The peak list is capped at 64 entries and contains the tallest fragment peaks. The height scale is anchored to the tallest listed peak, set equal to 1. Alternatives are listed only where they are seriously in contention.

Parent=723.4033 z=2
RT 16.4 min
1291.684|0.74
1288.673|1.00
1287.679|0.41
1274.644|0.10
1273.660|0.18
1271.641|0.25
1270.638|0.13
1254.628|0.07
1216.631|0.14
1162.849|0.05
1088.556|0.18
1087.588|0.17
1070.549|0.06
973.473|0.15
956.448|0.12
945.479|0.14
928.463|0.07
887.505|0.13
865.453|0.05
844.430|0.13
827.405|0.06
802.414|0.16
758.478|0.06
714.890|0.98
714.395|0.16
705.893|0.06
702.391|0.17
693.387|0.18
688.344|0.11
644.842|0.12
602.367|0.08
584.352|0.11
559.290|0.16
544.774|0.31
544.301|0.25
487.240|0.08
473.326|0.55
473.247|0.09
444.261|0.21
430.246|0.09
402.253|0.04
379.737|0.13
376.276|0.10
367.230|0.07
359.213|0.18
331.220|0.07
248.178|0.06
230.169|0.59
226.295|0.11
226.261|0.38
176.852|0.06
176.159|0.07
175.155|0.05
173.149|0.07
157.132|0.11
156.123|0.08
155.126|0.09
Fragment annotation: 376.276 [y1 +K[+229.1629]], 473.326 [y2 +P], 602.367 [y3 +E], 758.478 [y4 +R], 379.737 [y4^2], 887.505 [y5 +E], 444.261 [y5^2], 1087.588 [y7 +AE], 544.301 [y7^2], 359.213 [b1 +[+229.1629]-E], 430.246 [b2 +A], 559.290 [b3 +E], 688.344 [b4 +E], 844.430 [b5 +R], 973.473 [b6 +E], 487.240 [b6^2], 1070.549 [b7 +P], 584.352 [y3-18], 827.405 [b5-17], 956.448 [b6-17], 331.220 [a1], 402.253 [a2], 945.479 [a6], 714.395 [precursor-18^2], 714.890 [precursor-17^2], 230.169 [cleaved tag]
Rank 1: [+229.1629]-EAEEREPK[+229.1629]
Est. probability: 99%
PTMs: a TMT 6/10/11-plex tag on the N-terminus and a TMT 6/10/11-plex tag on K8 | Monoisotopic mass: 1444.7928 Da | Error: -0.5 ppm | Share of listed intensity explained: 47% | Cleavages seen: 7 of 7 | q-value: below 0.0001 | Organism: Homo sapiens | Measured neutral mass: 1444.792 Da

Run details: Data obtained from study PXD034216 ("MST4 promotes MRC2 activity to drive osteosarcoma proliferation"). organism=Homo sapiens. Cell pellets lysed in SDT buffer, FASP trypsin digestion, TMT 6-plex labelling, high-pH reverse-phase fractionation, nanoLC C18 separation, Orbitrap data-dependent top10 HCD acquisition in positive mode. Conditions of this sample: strain: SaOS-2; material: osteosarcoma cells; tmt mix: MST4 overexpression and empty vector control, three replicates each. The protease used was trypsin. The peptide ions were fragmented by HCD; the mass spectrometer was Orbitrap Fusion.